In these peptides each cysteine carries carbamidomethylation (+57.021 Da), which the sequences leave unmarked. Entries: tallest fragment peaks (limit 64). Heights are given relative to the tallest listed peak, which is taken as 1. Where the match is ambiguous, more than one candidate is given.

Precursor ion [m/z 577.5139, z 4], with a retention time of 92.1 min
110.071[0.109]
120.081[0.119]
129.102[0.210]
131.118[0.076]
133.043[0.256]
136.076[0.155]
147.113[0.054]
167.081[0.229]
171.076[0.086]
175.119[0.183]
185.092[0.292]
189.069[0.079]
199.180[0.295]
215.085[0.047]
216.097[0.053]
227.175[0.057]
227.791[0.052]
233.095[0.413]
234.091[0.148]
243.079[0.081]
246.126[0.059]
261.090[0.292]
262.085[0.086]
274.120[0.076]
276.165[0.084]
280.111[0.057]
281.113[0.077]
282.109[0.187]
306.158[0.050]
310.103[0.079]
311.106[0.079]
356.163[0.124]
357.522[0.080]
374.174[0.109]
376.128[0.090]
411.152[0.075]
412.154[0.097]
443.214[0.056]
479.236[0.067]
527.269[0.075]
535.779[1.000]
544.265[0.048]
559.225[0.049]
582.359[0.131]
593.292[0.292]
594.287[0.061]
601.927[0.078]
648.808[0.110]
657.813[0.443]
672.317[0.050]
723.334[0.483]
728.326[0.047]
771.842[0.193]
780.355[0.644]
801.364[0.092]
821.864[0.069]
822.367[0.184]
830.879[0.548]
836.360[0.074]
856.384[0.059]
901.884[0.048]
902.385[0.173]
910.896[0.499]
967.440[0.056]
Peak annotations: imm H 110.071; imm C(cam) 133.043; y1 175.119; internal LI-CO 199.180; internal TN 216.097; internal LI 227.175; a2 233.095; internal CT-CO 234.091; b2-H2O 243.079; internal IC-CO 246.126; b2 261.090; internal CT 262.085; internal IC 274.120; y2 306.158; b3-H2O 356.163; y8+++ 357.522; b3 374.174; internal CTN 376.128; y3 443.214; y7++ 479.236; y8-NH3++ 527.269; y8++ 535.779; y4 544.265; y9++ 593.292; y10-H2O++ 648.808; y10++ 657.813; y5 672.317; y11++ 723.334; y12-NH3++ 771.842; y12++ 780.355; y6 801.364; y13-NH3++ 822.367; y13++ 830.879; y14-H2O++ 901.884; y14-NH3++ 902.385; y14++ 910.896; y15++ 967.440
Interpretation: EMLICTNMEDLREQTHMR
Confidence: secure
Elemental formula: C92H155N29O32S4
Intensity explained: 74%
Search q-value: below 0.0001
From protein: Septin-10 (Septin10, Q8C650)
Position in protein: 273-290
Protein's organism: Mus musculus
Order taken from the database: E1-M2

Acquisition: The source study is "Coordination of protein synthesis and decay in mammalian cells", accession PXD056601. The sample was obtained from Mus musculus. FASP digestion (TCEP reduction, iodoacetamide alkylation, trypsin/LysC), C18 StageTip desalting; nanoLC on 50 cm C18 column, 150 min gradient, Orbitrap Exploris 480, data-dependent HCD acquisition, label-free quantification. The digest was prepared with trypsin. Run on Orbitrap Exploris 480, fragmented with HCD.